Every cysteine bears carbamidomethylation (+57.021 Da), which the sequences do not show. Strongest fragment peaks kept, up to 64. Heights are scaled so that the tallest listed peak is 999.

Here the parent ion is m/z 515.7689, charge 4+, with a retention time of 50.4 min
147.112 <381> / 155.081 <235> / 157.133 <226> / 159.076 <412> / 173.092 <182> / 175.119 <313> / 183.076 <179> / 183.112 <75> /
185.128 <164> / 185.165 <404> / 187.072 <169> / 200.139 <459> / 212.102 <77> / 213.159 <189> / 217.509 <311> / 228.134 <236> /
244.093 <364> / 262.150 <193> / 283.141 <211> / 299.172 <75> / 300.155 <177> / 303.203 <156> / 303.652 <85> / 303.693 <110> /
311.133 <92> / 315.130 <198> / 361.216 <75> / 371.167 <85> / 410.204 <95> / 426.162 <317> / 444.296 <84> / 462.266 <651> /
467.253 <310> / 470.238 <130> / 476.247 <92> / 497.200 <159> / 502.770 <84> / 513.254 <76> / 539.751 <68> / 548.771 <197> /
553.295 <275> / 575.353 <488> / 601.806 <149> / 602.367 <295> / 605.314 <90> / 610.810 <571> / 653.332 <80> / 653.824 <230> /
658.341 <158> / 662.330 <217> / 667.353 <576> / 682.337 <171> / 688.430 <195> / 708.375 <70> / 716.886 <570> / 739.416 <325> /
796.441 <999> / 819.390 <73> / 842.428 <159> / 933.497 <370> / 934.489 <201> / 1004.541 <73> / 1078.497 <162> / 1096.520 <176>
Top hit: EAGADAIVIDTAHGHSAGVLR
Conf.: very strong, 99%
Other contenders: nothing close
Theoretical neutral mass: 2059.0447 Da
Explained intensity: 59%
Bond coverage: 11 of 20
Protein match: Inosine-5'-monophosphate dehydrogenase (guaB, A0AAX1K1D5)
Protein's organism: Streptococcus mutans
Observed mass: 2059.046 Da
Termini: one end was not made by the enzyme
Order not fixed by the main ion series: E1-I7, S16-A17, G18-L20
Annotation: 796.441 -> y8, 667.353 -> y13++, 610.810 -> y12++, 716.886 -> y14++, 159.076 -> internal SA, 185.165 -> internal IV-CO, 933.497 -> y9, 244.093 -> internal GAD, 739.416 -> y7, 426.162 -> b5-H2O, 175.119 -> y1, 467.253 -> y9++, 602.367 -> y6, 553.295 -> y11++, 228.134 -> internal AGV, 157.133 -> internal AI-CO, 315.130 -> internal AGAD, 213.159 -> internal IV, 173.092 -> a2, 183.076 -> b2-H2O, 300.155 -> internal DAI, 187.072 -> internal AD, 185.128 -> internal AI, 497.200 -> b6-H2O, 658.341 -> y13-H2O++, 601.806 -> y12-H2O++, 311.133 -> b4-H2O, 502.770 -> y10++, 444.296 -> y4, 361.216 -> y7-H2O++, 1004.541 -> y10, 708.375 -> y14-NH3++

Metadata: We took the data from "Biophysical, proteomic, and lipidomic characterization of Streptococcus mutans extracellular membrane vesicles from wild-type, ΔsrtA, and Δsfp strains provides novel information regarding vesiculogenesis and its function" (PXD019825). The analysed material came from Streptococcus mutans serotype C. Sample details: material: cytoplasmic membrane; medium: Terleckyj defined medium; genotype: wild type. Protease for the digest: trypsin. Acquisition instrument: Q Exactive HF.